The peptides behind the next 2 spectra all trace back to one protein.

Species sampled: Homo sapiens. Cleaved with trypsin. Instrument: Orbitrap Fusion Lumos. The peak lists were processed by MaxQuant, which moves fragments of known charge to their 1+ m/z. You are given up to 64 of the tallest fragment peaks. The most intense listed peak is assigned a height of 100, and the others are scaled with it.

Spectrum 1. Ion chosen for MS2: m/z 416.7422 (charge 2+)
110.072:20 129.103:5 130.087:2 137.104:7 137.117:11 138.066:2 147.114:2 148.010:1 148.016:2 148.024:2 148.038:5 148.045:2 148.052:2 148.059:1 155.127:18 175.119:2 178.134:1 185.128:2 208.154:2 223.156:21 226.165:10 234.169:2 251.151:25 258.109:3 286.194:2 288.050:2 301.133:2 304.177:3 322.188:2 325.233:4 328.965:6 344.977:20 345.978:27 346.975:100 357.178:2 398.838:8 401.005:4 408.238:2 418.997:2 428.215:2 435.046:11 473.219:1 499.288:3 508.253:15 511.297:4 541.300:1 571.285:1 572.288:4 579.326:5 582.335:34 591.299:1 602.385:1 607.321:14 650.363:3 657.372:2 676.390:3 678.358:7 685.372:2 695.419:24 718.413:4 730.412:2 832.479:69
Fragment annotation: y1+ +K(+8) = 155.13, y2+ +A = 226.17, y3+ +V = 325.23, y5+ +GE = 511.30, y6+ +A = 582.34, y7+ +L = 695.42, b2+ +HL = 251.15, b3+ +A = 322.19, b5+ +GE = 508.25, b6+ +V = 607.32, b7+ +A = 678.36, y1-H2O+ = 137.12, y2-H2O+ = 208.15, b3-H2O+ = 304.18, a2+ = 223.16, a6+ = 579.33, a7+ = 650.36, prec+ = 832.48, internal AGE = 258.11, internal AGEV = 357.18, imm. H = 110.07
Likeliest peptide: HLAGEVAK(+8), probability 0.99

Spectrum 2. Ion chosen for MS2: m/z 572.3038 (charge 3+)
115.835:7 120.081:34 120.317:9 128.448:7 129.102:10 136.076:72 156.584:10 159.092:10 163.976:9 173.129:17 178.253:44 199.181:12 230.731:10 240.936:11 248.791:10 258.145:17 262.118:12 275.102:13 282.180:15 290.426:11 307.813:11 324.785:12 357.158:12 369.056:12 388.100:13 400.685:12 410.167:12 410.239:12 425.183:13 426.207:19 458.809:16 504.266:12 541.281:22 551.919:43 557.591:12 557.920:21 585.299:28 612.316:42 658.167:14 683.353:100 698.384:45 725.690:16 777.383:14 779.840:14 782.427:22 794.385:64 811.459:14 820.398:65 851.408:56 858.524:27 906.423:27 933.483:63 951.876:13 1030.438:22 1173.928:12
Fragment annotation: y2+ +PR(+10) = 282.18, y3+ +Q = 410.24, y4+ +M = 541.28, y5+ +A = 612.32, y6+ +A = 683.35, y7+ +V = 782.43, b7+ = 820.40, b8+ +L = 933.48, internal MQP = 357.16, imm. Y = 136.08
Likeliest peptide: SHYVLYGLVAAMQPR(+10), probability 0.99

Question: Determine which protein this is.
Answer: 26S proteasome non-ATPase regulatory subunit 2 (PSMD2, Q13200).

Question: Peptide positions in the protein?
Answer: HLAGEVAK (161-168), SHYVLYGLVAAMQPR (814-828).

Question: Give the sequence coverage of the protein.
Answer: 3% of the protein: 23 of 908 residues.